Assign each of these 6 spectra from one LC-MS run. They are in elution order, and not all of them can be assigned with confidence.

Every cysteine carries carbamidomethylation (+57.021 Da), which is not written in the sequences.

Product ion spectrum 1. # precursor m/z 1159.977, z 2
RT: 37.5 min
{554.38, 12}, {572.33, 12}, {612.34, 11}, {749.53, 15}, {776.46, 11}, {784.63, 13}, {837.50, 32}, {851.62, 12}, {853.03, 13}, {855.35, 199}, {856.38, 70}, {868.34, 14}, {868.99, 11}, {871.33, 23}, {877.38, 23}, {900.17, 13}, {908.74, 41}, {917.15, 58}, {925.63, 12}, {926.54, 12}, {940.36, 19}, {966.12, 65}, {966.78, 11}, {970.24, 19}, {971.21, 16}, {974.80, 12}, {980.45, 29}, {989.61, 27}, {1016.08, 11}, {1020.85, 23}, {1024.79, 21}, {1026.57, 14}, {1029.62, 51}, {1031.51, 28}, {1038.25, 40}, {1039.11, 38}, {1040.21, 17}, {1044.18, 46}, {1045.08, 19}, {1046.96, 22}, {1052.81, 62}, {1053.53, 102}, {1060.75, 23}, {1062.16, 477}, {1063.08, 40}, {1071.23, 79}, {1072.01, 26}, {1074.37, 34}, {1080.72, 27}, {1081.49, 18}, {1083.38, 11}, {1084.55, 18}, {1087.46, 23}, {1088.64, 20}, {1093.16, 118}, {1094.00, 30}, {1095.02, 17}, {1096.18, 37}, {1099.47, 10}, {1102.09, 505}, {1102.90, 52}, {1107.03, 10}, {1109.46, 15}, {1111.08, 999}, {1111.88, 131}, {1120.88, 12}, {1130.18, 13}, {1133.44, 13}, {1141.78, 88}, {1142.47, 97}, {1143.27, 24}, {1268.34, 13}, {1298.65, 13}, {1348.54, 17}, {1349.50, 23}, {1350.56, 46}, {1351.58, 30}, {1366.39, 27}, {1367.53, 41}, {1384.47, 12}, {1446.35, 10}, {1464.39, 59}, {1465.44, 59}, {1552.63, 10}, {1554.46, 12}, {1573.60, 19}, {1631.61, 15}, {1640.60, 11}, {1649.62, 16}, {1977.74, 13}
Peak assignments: 855.35 = y8+ | 1465.44 = y13+ | 908.74 = y16++ +S(ph)PS | 966.12 = y17++ +N | 1349.50 = b12+ | 1464.39 = b13+ +D | 837.50 = y8-H2O+ | 1367.53 = y13-H3PO4+ | 1024.79 = y19-H3PO4++ | 1366.39 = b13-H3PO4+ | 1977.74 = b19-H3PO4+ | 989.61 = b19-H3PO4++ | 1111.08 = prec-H3PO4++ | 856.38 = y8+ iso1
Sequence: ATTDNS(ph)PSS(ph)KAEDGPAKEEPK 70%; else ATTDNS(ph)PS(ph)SKAEDGPAKEEPK 20%

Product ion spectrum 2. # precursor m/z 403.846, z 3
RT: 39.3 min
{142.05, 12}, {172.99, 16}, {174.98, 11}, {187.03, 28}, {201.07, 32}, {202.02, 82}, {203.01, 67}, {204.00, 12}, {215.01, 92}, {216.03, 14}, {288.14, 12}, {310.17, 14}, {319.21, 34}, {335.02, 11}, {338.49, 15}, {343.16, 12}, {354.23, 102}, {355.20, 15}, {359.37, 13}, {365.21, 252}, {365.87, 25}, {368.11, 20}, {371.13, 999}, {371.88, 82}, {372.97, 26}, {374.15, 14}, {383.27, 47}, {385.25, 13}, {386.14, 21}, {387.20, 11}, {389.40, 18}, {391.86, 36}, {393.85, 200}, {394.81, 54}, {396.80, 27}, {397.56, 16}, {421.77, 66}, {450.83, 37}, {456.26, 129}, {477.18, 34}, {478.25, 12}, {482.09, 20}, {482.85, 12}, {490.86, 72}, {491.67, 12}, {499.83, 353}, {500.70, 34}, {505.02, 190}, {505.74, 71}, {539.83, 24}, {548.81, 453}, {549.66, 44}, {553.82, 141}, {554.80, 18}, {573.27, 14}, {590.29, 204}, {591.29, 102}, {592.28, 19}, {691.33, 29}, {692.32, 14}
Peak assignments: 365.21 = y6++ | 421.77 = y7++ +L | 505.02 = y8++ +S(ph) | 548.81 = y9++ +S | 201.07 = b2+ +LS | 368.11 = b3+ +S(ph) | 319.21 = b5++ +LR | 456.26 = y8-H3PO4++ | 499.83 = y9-H3PO4++ | 383.27 = b4-H3PO4+ | 691.33 = b6-NH3+ | 371.13 = prec-H3PO4+++ | 692.32 = b6-NH3+ iso1
Sequence: LSS(ph)LRAS(ph)TSK 65%; else LSS(ph)LRASTS(ph)K 20%; else LSS(ph)LRAST(ph)SK 10%

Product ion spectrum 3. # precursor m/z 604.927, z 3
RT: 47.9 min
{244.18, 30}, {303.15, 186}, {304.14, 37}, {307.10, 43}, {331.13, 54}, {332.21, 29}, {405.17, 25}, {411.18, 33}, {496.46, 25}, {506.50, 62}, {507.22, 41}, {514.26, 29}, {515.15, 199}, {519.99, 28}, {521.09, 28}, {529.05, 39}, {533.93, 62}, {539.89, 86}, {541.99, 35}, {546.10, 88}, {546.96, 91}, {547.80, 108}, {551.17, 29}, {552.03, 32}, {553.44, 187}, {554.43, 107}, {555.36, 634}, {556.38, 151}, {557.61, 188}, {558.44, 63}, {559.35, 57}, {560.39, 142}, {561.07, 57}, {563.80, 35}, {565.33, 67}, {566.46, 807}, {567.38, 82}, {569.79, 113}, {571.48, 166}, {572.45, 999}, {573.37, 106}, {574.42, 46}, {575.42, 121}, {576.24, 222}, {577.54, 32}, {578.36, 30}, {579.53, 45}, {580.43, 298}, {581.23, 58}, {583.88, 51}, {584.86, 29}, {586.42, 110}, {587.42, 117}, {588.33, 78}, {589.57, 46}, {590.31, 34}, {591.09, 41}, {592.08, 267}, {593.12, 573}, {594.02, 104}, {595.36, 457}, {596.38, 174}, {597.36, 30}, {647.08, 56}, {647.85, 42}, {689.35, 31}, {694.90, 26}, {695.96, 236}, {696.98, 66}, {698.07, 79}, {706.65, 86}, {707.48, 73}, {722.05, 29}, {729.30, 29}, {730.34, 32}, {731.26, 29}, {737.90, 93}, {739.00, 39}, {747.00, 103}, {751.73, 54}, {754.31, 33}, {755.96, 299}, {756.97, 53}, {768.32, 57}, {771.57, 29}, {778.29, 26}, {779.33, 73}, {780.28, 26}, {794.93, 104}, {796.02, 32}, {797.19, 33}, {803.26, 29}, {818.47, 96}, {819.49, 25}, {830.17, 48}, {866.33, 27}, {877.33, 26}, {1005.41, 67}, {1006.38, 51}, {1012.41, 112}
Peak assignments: 303.15 = y2+ +QR | 553.44 = y9++ | 695.96 = y12++ +PST | 755.96 = b14++ | 754.31 = y7-H3PO4+ | 747.00 = b14-H2O++
Sequence: GPTS(ph)PSTPRIS(ph)PGDQR 95%

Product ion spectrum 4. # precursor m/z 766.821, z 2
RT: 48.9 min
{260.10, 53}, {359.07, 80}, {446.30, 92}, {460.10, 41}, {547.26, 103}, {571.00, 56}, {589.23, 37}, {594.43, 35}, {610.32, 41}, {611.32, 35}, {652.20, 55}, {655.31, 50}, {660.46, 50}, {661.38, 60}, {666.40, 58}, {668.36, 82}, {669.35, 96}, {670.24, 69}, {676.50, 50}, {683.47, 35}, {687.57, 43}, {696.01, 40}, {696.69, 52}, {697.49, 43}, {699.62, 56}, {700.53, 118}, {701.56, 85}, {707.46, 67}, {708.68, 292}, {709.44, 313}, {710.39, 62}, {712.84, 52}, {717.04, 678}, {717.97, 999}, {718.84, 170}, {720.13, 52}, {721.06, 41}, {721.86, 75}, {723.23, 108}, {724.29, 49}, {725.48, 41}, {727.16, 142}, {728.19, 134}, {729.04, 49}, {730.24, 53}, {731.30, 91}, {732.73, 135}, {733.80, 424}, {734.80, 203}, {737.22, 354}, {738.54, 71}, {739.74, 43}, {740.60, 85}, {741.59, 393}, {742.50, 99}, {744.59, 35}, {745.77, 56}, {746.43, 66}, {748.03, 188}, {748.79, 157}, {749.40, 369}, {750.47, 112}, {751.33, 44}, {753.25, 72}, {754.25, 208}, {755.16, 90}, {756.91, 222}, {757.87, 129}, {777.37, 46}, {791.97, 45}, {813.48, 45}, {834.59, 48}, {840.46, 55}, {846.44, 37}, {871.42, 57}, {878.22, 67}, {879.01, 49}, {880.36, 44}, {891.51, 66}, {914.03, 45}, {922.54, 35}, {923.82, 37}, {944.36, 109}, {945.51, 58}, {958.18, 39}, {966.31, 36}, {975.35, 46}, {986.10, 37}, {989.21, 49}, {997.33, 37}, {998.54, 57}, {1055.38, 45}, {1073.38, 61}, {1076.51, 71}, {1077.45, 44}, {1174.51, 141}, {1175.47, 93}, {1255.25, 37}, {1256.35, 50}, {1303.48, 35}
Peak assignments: 260.10 = y2+ +LK | 446.30 = y4+ +SV | 547.26 = y5+ +T | 676.50 = y6+ +E | 777.37 = y7+ +T | 944.36 = y8+ +S(ph) | 1073.38 = y9+ +E | 1174.51 = y10+ +T | 1303.48 = y11+ +E | 359.07 = b3+ +NDE | 460.10 = b4+ +T | 589.23 = b5+ +E | 846.44 = y8-H3PO4+ | 975.35 = y9-H3PO4+ | 1055.38 = y9-H2O+ | 989.21 = b9-H3PO4+ | 1256.35 = b11-NH3+ | 717.97 = prec-H3PO4++ | 945.51 = y8+ iso1
Sequence: NDETES(ph)TETSVLK 95%

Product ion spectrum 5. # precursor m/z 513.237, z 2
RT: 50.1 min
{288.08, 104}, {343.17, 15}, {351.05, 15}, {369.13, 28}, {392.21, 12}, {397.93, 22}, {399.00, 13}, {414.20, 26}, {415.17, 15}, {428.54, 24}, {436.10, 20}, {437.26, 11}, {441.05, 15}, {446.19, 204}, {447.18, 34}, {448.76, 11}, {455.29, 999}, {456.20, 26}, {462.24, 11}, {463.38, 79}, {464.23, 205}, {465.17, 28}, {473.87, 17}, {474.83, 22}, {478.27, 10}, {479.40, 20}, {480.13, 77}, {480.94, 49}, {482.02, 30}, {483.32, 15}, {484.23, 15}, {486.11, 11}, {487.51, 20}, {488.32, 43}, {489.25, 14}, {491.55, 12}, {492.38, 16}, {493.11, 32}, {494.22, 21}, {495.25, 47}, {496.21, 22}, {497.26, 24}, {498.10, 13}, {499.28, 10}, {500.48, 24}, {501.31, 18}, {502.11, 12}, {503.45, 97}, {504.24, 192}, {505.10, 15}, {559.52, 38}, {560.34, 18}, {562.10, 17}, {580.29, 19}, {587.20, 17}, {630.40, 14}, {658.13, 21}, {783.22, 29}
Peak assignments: 446.19 = y4+ | 783.22 = y7+ +GS(ph)L | 369.13 = b4-H3PO4+ | 464.23 = prec-H3PO4++ | 504.24 = prec-H2O++ | 447.18 = y4+ iso1
Sequence: ELGS(ph)LPSSR 98%

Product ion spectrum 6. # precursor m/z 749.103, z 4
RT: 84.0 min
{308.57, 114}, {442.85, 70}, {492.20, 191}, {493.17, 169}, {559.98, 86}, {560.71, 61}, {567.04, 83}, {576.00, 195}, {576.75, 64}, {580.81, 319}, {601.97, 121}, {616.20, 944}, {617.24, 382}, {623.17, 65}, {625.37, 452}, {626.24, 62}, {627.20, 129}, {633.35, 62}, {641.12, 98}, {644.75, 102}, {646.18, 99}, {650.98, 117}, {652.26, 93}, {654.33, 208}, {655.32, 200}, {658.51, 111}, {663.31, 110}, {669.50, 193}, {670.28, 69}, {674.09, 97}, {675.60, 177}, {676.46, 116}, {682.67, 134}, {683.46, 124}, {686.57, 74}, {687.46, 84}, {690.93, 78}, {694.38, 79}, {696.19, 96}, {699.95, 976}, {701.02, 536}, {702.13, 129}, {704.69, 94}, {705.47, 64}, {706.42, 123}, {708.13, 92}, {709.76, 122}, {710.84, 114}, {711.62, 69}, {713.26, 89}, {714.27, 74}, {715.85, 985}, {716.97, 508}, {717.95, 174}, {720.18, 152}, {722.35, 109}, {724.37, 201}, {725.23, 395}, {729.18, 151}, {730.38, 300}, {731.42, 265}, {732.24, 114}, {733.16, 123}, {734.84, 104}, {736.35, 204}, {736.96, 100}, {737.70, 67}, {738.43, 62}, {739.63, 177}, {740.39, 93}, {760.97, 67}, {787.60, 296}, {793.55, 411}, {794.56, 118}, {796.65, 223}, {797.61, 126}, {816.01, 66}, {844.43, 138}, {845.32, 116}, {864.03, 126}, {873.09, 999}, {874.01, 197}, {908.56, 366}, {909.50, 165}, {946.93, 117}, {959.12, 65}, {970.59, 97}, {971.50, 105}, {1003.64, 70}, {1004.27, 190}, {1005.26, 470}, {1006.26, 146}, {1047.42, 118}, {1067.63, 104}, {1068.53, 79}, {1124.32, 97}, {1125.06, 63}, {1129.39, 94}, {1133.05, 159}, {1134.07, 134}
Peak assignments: 616.20 = y5+ | 729.18 = y6+ +L | 970.59 = y8+ +QL | 816.01 = y14++ | 844.43 = y15++ +G | 873.09 = y16++ +G | 908.56 = y17++ +A | 1133.05 = b22++ | 1047.42 = b10-H2O+ | 633.35 = b14-H3PO4++ | 1003.64 = b20-H2O++ | 617.24 = y5+ iso1
Sequence: S(ph)PQAQDTLGSLAGGQTGCTIQLLPEQDK 65%; else SPQAQDT(ph)LGSLAGGQTGCTIQLLPEQDK 20%

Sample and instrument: Sample origin: Mus musculus. Sample details: material: hippocampus; time: 9 months of age; extract: TiO2-enriched phosphopeptides. Enzyme used for proteolysis: trypsin. Spectra were acquired by CID fragmentation; the instrument was LTQ Orbitrap Elite. Low-resolution MS/MS; allow 0.5 m/z on fragment masses.